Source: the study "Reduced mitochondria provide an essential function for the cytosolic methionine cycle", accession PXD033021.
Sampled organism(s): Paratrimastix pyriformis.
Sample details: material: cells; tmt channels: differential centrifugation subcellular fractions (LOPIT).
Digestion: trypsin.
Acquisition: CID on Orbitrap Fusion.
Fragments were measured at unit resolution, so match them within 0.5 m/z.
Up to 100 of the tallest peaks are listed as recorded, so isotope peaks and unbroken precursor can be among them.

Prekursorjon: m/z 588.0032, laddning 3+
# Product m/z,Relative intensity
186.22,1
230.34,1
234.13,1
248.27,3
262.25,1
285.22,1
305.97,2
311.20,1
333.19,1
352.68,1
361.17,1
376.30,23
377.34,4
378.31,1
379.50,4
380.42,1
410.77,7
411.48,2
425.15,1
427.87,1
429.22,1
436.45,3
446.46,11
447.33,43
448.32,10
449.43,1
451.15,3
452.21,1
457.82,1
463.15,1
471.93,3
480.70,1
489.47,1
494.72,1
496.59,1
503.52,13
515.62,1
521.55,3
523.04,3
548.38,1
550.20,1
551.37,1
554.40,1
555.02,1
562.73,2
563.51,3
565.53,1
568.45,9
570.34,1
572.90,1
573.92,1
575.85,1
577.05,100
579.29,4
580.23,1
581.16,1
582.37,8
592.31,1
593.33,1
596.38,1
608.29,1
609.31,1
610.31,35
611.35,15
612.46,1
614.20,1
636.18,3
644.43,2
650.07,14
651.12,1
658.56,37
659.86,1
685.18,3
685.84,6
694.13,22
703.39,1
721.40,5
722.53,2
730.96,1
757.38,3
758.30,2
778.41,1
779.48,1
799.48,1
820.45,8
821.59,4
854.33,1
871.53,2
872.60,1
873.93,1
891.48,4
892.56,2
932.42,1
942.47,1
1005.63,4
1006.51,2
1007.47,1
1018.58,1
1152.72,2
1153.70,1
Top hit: [+229.1629]-YQSLVANFYAK[+229.1629]
Confidence: near certain
Close rivals: none found
Calculated mass: 1760.9867 Da
Backbone bonds with an ion: 7 of 10
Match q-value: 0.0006
From protein: Eukaryotic translation initiation factor 3 subunit H (PAPYR_3760, A0ABQ8ULH4)
Location: 262-272
Peak annotations:
b(8)++ 577.05
y(2) 447.33
b(9)++ 658.56
y(3) 610.31
y(1) 376.30
b(10)++ 694.13
y(3) isotope 611.35
b(7)++ 503.52
b(6)++ 446.46
y(2) isotope 448.32
p-H2O+++ 582.37
b(5) 820.45
b(5)++ 410.77
b(4) 721.40
y(1) isotope 377.34
b(5) isotope 821.59
b(7) 1005.63
b(6) 891.48
y(5)++ 436.45
y(7)++ 521.55
y(4) 757.38
y(6)++ 471.93
b(6) isotope 892.56
y(5) 871.53
b(7) isotope 1006.51
b(4) isotope 722.53
y(5) isotope 872.60